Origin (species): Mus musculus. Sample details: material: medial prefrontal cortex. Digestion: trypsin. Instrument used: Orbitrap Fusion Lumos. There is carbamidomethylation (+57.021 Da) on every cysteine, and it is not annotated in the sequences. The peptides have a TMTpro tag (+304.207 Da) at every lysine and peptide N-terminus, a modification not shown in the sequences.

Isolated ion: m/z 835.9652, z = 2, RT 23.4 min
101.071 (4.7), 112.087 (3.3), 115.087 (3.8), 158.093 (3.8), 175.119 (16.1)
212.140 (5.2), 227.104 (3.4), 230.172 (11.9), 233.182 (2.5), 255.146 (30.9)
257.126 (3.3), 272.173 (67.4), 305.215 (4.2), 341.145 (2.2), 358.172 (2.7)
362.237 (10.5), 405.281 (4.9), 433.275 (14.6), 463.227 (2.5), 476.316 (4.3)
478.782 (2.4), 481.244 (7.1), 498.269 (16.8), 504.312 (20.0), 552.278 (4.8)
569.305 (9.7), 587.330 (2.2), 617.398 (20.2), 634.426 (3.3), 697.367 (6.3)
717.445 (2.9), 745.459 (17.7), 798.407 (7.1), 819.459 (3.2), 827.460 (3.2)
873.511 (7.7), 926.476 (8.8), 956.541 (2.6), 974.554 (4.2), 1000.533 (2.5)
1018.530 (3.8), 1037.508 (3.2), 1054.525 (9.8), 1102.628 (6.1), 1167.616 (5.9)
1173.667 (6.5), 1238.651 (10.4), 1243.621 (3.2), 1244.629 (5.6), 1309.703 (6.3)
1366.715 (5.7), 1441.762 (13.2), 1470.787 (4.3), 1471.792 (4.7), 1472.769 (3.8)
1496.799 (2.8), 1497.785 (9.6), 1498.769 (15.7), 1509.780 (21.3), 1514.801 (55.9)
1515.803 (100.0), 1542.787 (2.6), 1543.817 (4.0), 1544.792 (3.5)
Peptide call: GAALQQTQAPEPR (almost certain, 99%)
Modified residues: only the fixed ones
Theoretical neutral mass: 1669.9072 Da
Cleavages seen: 11 of 12
Protein match: Microtubule-associated protein 1A (Map1a, Q9QYR6)
Residues: 1438-1450
Peak assignments: 272.173: y2, 255.146: y2-NH3, 617.398: b4, 504.312: b3, 745.459: b5, 498.269: y4, 175.119: y1, 433.275: b2, 362.237: b1, 1238.651: y11, 1054.525: y9, 569.305: y5, 926.476: y8, 873.511: b6, 481.244: y4-NH3, 798.407: y7, 1173.667: b9, 1309.703: y12, 697.367: y6, 1102.628: b8, 1167.616: y10, 405.281: a2, 552.278: y5-NH3, 101.071: Q immonium, 476.316: a3, 974.554: b7, 305.215: intact tag, 158.093: y1-NH3, 227.104: internal PE, 257.126: internal QQ, 112.087: R-NH3 immonium, 827.460: precursor-NH3²⁺, 1037.508: y9-NH3, 1496.799: b12, 358.172: internal QQT, 956.541: b7-H2O